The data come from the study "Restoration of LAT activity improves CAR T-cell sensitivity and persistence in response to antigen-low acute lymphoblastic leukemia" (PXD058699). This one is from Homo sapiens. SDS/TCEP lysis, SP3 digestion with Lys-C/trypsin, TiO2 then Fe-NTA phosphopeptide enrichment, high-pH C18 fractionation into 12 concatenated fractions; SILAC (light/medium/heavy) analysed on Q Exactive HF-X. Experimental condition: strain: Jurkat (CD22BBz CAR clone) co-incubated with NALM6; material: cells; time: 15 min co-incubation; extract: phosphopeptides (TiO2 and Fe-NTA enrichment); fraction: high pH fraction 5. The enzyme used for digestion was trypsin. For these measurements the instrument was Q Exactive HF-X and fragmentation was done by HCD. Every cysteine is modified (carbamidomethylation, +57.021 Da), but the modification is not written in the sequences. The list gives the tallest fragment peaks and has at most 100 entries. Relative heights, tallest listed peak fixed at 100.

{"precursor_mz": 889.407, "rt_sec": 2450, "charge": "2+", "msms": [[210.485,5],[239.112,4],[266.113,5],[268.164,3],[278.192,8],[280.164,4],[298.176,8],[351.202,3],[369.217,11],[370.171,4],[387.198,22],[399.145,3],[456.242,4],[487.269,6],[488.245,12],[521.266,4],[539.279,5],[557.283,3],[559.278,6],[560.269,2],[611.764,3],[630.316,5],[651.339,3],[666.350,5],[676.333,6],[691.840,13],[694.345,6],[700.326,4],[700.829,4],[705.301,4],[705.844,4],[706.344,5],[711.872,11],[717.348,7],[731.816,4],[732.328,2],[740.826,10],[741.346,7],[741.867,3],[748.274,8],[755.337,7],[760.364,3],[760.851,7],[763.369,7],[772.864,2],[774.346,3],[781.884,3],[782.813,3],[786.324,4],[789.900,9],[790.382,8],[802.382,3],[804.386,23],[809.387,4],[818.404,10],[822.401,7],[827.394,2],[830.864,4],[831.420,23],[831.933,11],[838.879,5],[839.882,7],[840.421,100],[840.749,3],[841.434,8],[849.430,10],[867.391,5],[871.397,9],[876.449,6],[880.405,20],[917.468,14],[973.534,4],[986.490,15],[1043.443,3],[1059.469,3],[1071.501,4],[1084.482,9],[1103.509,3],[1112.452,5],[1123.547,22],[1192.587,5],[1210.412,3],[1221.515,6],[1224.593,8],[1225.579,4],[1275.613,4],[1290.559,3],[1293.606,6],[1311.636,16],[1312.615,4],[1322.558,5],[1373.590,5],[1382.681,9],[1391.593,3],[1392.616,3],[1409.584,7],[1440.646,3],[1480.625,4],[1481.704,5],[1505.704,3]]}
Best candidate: TPVASTHS[+79.9663]ISSAATPDR (99%)
Elemental formula: C70H117N22O30P
Calculated mass: 1776.8044 Da
Intensity explained: 63%
Bond coverage: 13 of 16
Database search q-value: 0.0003
Source protein: MAP/microtubule affinity-regulating kinase 3 (MARK3, P27448)
Species: Homo sapiens
Measured neutral mass: 1776.799 Da
What each peak is:
mz,ion
239.112,int. TH
268.164,int. PVA
280.164,b3-H2O
298.176,b3
351.202,b4-H2O
369.217,b4
370.171,y3-NH3
387.198,y3
456.242,b5
488.245,y4
539.279,b6-H2O
557.283,b6
559.278,y5
630.316,y6
666.350,a7
676.333,b7-H2O
691.840,y14-H3PO4++
694.345,b7
700.326,y7-NH3
705.301,y13++
717.348,y7
731.816,y14-H2O++
740.826,y14++
763.369,b8-H3PO4
789.900,y16-H3PO4++
804.386,y8
838.879,y16++
840.421,parent-H3PO4++
876.449,b9-H3PO4
880.405,parent-H2O++
917.468,y9
986.490,y10-H3PO4
1043.443,b10-H2O
1084.482,y10
1123.547,y11-H3PO4
1192.587,b13-H3PO4
1221.515,y11
1224.593,y12-H3PO4
1290.559,b13
1311.636,y13-H3PO4
1322.558,y12
1373.590,b14-H2O
1382.681,y14-H3PO4
1391.593,b14
1409.584,y13
1480.625,y14
1481.704,y15-H3PO4
1505.704,b16-H3PO4